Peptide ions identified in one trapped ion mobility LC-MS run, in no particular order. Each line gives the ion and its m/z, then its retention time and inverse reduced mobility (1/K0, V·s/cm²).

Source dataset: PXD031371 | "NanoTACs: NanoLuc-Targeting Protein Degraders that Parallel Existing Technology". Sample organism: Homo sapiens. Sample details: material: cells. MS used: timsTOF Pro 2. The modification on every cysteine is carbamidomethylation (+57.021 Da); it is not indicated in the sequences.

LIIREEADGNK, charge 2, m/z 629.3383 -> 1/K0 0.914, RT 38.3 min
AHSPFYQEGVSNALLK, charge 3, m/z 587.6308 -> 1/K0 0.763, RT 72.5 min
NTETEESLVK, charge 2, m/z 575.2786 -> 1/K0 0.856, RT 39.9 min
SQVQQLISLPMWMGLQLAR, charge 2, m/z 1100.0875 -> 1/K0 1.205, RT 115.2 min
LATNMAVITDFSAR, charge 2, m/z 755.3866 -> 1/K0 0.996, RT 87.9 min
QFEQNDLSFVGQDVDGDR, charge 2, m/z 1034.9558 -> 1/K0 1.105, RT 83.7 min
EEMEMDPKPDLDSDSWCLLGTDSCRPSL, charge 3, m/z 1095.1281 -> 1/K0 1.062, RT 100.1 min
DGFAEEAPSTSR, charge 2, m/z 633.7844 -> 1/K0 0.904, RT 46.5 min
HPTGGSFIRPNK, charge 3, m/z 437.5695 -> 1/K0 0.738, RT 14.8 min
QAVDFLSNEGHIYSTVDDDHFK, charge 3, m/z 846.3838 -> 1/K0 1.015, RT 85.9 min
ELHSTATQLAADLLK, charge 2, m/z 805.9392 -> 1/K0 1.044, RT 86.8 min
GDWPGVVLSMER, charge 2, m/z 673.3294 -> 1/K0 0.940, RT 92.0 min
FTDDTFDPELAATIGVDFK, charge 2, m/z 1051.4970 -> 1/K0 1.177, RT 106.4 min
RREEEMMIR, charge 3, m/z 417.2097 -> 1/K0 0.745, RT 34.1 min
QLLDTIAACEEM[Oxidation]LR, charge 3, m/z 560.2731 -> 1/K0 0.760, RT 99.1 min
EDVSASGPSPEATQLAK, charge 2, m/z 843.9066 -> 1/K0 1.022, RT 53.5 min
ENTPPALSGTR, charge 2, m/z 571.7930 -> 1/K0 0.836, RT 39.7 min
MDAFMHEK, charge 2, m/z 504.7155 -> 1/K0 0.828, RT 38.4 min
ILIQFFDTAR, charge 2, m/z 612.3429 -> 1/K0 0.894, RT 94.8 min
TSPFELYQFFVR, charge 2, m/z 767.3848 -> 1/K0 1.001, RT 110.0 min
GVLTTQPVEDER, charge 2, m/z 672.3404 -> 1/K0 0.933, RT 50.4 min
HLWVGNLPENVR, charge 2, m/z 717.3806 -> 1/K0 0.970, RT 69.9 min
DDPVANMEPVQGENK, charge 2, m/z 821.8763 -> 1/K0 0.992, RT 59.2 min
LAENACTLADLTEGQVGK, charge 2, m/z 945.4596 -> 1/K0 1.097, RT 81.7 min